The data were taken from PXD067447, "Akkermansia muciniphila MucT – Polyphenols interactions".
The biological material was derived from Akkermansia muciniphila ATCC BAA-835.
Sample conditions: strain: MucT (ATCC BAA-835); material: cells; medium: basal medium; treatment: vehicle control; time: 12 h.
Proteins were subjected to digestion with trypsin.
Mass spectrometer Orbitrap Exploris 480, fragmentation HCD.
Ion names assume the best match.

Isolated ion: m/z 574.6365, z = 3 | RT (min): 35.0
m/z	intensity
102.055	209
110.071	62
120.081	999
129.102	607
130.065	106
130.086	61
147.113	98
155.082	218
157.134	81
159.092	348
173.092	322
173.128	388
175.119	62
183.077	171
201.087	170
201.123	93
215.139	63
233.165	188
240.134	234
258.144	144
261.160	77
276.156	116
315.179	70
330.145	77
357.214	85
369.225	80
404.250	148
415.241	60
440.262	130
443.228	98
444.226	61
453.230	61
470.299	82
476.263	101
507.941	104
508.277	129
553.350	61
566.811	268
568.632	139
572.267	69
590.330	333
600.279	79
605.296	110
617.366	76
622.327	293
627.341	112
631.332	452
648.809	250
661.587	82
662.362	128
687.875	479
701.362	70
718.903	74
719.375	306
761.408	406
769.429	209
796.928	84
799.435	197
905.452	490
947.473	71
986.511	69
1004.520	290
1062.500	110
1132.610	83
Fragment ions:
m/z 147.113: y1 +K
m/z 276.156: y2 +E
m/z 404.250: y3 +K
m/z 590.330: y4 +W
m/z 719.375: y5 +E
m/z 905.452: y6 +W
m/z 453.230: y6(2+)
m/z 1004.520: y7 +V
m/z 1132.610: y8 +K
m/z 566.811: y8(2+)
m/z 631.332: y9(2+) +E
m/z 687.875: y10(2+) +L
m/z 761.408: y11(2+) +F
m/z 507.941: y11(3+)
m/z 796.928: y12(2+) +A
m/z 201.087: b2 +EA
m/z 129.102: y1-H2O
m/z 130.086: y1-NH3
m/z 258.144: y2-H2O
m/z 444.226: y6-H2O(2+)
m/z 622.327: y9-H2O(2+)
m/z 183.077: b2-H2O
m/z 330.145: b3-H2O
m/z 443.228: b4-H2O
m/z 572.267: b5-H2O
m/z 799.435: b7-H2O
m/z 102.055: a1
m/z 173.092: a2
m/z 568.632: parent-H2O(3+)
m/z 233.165: internal FL-CO
m/z 261.160: internal FL
m/z 315.179: internal WK
m/z 357.214: internal EKV
m/z 470.299: internal LEKV
m/z 120.081: immonium F
m/z 159.092: immonium W
m/z 508.277: y11(3+) M+1
Likeliest peptide: EAFLEKVWEWKEK - near certain
Formula: C83H120N18O22 | Intensity explained: 72% | Backbone bonds with an ion: 12 of 12 | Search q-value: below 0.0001 | Protein match: Valine--tRNA ligase (valS, B2UMS7) | Residues: 111-123 | Protein's organism: Akkermansia muciniphila | Order taken from the database: none